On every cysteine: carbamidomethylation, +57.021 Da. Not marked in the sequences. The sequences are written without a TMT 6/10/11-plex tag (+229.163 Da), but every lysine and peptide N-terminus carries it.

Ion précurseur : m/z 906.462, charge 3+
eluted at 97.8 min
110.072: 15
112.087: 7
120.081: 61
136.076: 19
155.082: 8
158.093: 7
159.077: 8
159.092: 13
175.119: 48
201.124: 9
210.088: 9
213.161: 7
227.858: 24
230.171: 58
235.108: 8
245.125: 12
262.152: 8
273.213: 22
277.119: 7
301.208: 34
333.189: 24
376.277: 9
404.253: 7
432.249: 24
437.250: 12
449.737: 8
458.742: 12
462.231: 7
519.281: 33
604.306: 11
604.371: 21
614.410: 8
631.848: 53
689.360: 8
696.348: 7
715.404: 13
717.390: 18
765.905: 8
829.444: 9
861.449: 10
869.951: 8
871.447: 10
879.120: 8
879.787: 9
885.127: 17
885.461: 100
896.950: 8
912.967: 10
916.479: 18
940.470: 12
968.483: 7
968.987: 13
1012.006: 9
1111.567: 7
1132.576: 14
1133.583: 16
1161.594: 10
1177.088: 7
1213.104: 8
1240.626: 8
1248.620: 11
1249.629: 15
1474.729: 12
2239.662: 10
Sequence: AMSIM[+15.9949]NSFVNDIFERIAAEASR (prob. 99%)
Modified residues: oxidation on M5 | Molecular formula: C114[13C]4H190N31[15N]O37S2 | Theoretical neutral mass: 2716.3516 Da | Intensity explained: 58% | Bonds covered: 13 of 21 | From protein: Histone H2B (His2B, P02283) | Protein positions: 56-77 | Taxon: Drosophila melanogaster | Neutral mass: 2716.364 Da
Assignments: 112.087: imm R-NH3; 120.081: imm F; 158.093: y1-NH3; 159.077: internal AS; 175.119: y1; 201.124: internal SI; 230.171: tag ion; 235.108: internal SF; 245.125: y2-NH3; 262.152: y2; 273.213: a1; 277.119: internal FE; 301.208: b1; 333.189: y3; 404.253: a2; 432.249: b2; 437.250: y8^2; 462.231: y4; 519.281: b3; 604.306: y6; 631.848: y11^2; 689.360: y12^2; 715.404: b5-CH4SO; 717.390: y7; 829.444: b6-CH4SO; 885.127: p-CH4SO^3; 912.967: y16^2; 916.479: b7-CH4SO; 1132.576: y10-NH3; 1133.583: y10-NH3+i; 1474.729: y13-NH3

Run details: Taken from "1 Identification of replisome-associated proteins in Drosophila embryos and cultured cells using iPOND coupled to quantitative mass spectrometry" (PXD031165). The sample comes from Drosophila melanogaster. Recorded for this sample: extract: iPOND streptavidin pull-down of EdU-labelled nascent chromatin; multiplexed conditions: EdU pulse and thymidine chase replicates. The proteins had been digested by trypsin. Fragmentation technique: HCD.